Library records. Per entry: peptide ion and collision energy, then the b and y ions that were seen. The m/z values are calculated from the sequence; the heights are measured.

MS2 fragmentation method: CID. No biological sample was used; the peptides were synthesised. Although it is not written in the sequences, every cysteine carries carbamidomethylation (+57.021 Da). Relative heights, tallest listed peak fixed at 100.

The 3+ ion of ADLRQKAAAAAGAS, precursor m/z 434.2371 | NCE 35
187.071:1% "b2"
356.709:3% "b6++"
376.183:2% "y5"
392.227:4% "b7++"
463.264:1% "b9++"
498.783:3% "b10++"
534.301:13% "b11++"
562.812:31% "b12++"
584.315:2% "b5"
589.294:2% "y8"
598.331:100% "b13++"
712.410:1% "b6"

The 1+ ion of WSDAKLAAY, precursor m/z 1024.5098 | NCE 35
389.146:10% "b3"
437.239:2% "y4"
460.183:27% "b4"
565.334:7% "y5"
588.278:23% "b5"
636.372:17% "y6"
701.362:49% "b6"
751.398:6% "y7"
772.399:69% "b7"
838.430:1% "y8"
843.436:100% "b8"

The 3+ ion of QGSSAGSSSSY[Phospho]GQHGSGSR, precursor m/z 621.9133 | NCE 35
262.151:2% "y2"
273.119:1% "b3"
300.646:1% "y6++"
393.186:5% "y8++"
406.204:1% "y4"
463.226:7% "y5"
514.701:10% "y9++"
558.217:17% "y10++"
575.242:3% "b7"
600.285:2% "y6"
601.733:18% "y11++"
645.249:30% "y12++"
688.765:27% "y13++"
701.257:1% "b14++"
717.276:100% "y14++"
752.794:13% "y15++"
796.310:9% "y16++"
801.794:2% "b17++"
836.338:1% "b10"
839.826:8% "y17++"
868.337:2% "y18++"

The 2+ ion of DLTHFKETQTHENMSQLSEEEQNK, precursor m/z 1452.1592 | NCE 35
467.225:5% "b4"
518.257:8% "y4"
614.293:18% "b5"
647.299:16% "y5"
742.388:9% "b6"
776.342:9% "y6"
856.888:2% "b14++"
863.374:34% "y7"
871.431:5% "b7"
964.434:1% "b16++"
972.479:9% "b8"
976.458:21% "y8"
1016.947:1% "y17++"
1020.976:3% "b17++"
1064.492:3% "b18++"
1100.537:17% "b9"
1104.517:8% "y9"
1129.013:6% "b19++"
1145.516:7% "y19++"
1191.549:37% "y10"
1193.534:12% "b20++"
1201.585:19% "b10"
1219.050:9% "y20++"
1258.056:19% "b21++"
1287.580:34% "y21++"
1322.085:28% "b22++"
1322.589:56% "y11"
1338.104:8% "y22++"
1338.644:42% "b11"
1379.106:69% "b23++"
1394.646:100% "y23++"
1436.632:25% "y12"
1467.686:22% "b12"
1565.675:27% "y13"
1581.729:13% "b13"
1702.734:27% "y14"
1712.770:23% "b14"
1799.802:9% "b15"
1803.781:21% "y15"
1927.860:15% "b16"
1931.840:4% "y16"

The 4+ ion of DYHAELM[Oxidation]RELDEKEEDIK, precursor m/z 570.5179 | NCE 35
244.100:2% "b4++"
260.197:19% "y2"
375.224:1% "y3"
381.206:2% "y6++"
416.156:5% "b3"
445.727:44% "y7++"
487.194:4% "b4"
503.240:2% "y8++"
504.266:5% "y4"
506.889:2% "b12+++"
516.732:2% "b8++"
517.584:2% "y12+++"
549.587:12% "b13+++"
555.278:41% "y13+++"
559.782:11% "y9++"
581.253:10% "b9++"
592.602:3% "b14+++"
598.293:3% "y14+++"
616.236:4% "b5"
621.972:11% "y15+++"
624.304:3% "y10++"
633.309:8% "y5"
635.616:10% "b15+++"
637.795:6% "b10++"
667.658:9% "y16+++"
673.958:100% "b16+++"
695.309:85% "b11++"
702.354:4% "y11++"
711.653:3% "b17+++"
729.320:1% "b6"
759.830:8% "b12++"
761.404:2% "y6"
775.872:1% "y12++"
823.878:2% "b13++"
896.935:2% "y14++"

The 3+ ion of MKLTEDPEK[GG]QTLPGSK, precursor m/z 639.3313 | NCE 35
260.143:5% "b2"
291.166:1% "y3"
373.227:3% "b3"
388.219:23% "y4"
474.274:2% "b4"
486.777:8% "y8++"
501.303:5% "y5"
593.792:6% "b9++"
599.825:100% "y10++"
602.351:13% "y6"
603.317:8% "b5"
657.338:3% "y11++"
657.822:9% "b10++"
708.345:4% "b11++"
718.344:35% "b6"
721.860:1% "y12++"
730.409:8% "y7"
764.887:6% "b12++"
772.384:7% "y13++"
813.414:2% "b13++"
828.926:18% "y14++"
885.441:2% "b15++"
892.973:4% "y15++"
944.439:4% "b8"
972.547:1% "y8"
1198.643:1% "y10"

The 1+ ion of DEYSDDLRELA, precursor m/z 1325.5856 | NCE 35
488.283:2% "y4"
601.367:77% "y5"
716.394:34% "y6"
831.421:2% "y7"
838.310:1% "b7"
918.453:2% "y8"
994.411:11% "b8"
1081.516:42% "y9"
1123.454:12% "b9"
1210.559:100% "y10"
1236.538:17% "b10"

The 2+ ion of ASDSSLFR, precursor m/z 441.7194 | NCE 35
159.076:23% "b2"
175.119:8% "y1"
274.103:10% "b3"
322.187:28% "y2"
361.135:20% "b4"
362.685:8% "y6++"
406.201:12% "y7++"
435.271:27% "y3"
448.167:2% "b5"
522.303:36% "y4"
561.251:10% "b6"
609.336:40% "y5"
708.320:7% "b7"
724.362:100% "y6"
811.394:6% "y7"

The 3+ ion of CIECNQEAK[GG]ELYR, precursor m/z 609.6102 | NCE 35
175.119:2% "y1"
226.137:10% "y3++"
274.122:13% "b2"
290.658:1% "y4++"
338.182:19% "y2"
403.165:12% "b3"
411.727:8% "y5++"
447.246:14% "y6++"
451.266:16% "y3"
511.767:6% "y7++"
563.195:7% "b4"
575.796:7% "y8++"
580.309:30% "y4"
624.261:3% "b9++"
632.818:7% "y9++"
677.238:5% "b5"
688.782:3% "b10++"
712.833:26% "y10++"
745.324:2% "b11++"
777.354:100% "y11++"
805.297:19% "b6"
822.447:12% "y5"
826.856:4% "b12++"
833.896:5% "y12++"
893.484:15% "y6"
934.339:2% "b7"
1005.376:3% "b8"
1022.527:7% "y7"

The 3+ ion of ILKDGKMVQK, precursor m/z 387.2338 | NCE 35
147.113:3% "y1"
227.175:10% "b2"
253.144:2% "y4++"
328.211:2% "b6++"
345.702:100% "y6++"
355.270:3% "b3"
374.240:4% "y3"
403.215:3% "y7++"
467.263:79% "y8++"
470.297:38% "b4"
505.280:9% "y4"
507.294:4% "b9++"
523.805:42% "y9++"
655.414:2% "b6"
805.424:2% "y7"

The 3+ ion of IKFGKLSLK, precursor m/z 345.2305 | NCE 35
130.602:5% "y2++"
147.113:4% "y1"
230.660:4% "y4++"
242.186:6% "b2"
260.197:1% "y2"
287.689:4% "b5++"
323.218:3% "y6++"
387.747:4% "b7++"
389.255:1% "b3"
396.753:100% "y7++"
444.289:4% "b8++"
446.276:2% "b4"
460.313:44% "y4"
574.371:4% "b5"
645.429:2% "y6"
792.498:1% "y7"

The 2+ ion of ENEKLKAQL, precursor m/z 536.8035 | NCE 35
244.093:9% "b2"
260.160:9% "y2"
331.198:14% "y3"
350.739:9% "y6++"
373.135:5% "b3"
407.227:9% "b7++"
415.261:14% "y7++"
459.293:41% "y4"
471.256:100% "b8++"
472.282:55% "y8++"
501.230:18% "b4"
572.377:41% "y5"
614.314:14% "b5"
700.472:23% "y6"
742.409:14% "b6"
813.446:9% "b7"
829.514:14% "y7"

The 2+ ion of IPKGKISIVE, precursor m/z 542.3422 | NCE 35
211.144:6% "b2"
247.129:11% "y2"
339.239:5% "b3"
419.281:2% "b8++"
437.274:56% "y8++"
447.245:2% "y4"
468.816:43% "b9++"
485.800:100% "y9++"
524.355:29% "b5"
560.329:5% "y5"
637.440:2% "b6"
688.424:3% "y6"
724.472:3% "b7"
745.445:20% "y7"
837.556:12% "b8"
873.540:14% "y8"
936.624:9% "b9"
970.593:3% "y9"

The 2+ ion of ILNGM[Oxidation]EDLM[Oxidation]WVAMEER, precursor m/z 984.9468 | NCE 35
304.162:7% "y2"
341.218:1% "b3"
398.240:3% "b4"
433.204:17% "y3"
545.275:3% "b5"
564.245:35% "y4"
635.282:100% "y5"
648.292:1% "y10++"
674.318:3% "b6"
734.350:32% "y6"
786.331:3% "y12++"
789.345:10% "b7"
814.841:3% "y13++"
871.863:42% "y14++"
902.429:6% "b8"
920.429:49% "y7"
928.405:12% "y15++"
1049.464:7% "b9"
1067.465:21% "y8"
1180.549:12% "y9"
1235.543:9% "b10"
1295.576:15% "y10"
1334.612:31% "b11"
1405.649:11% "b12"
1424.618:10% "y11"
1536.690:11% "b13"
1571.654:2% "y12"
1628.675:6% "y13"
1665.732:3% "b14"
1794.775:3% "b15"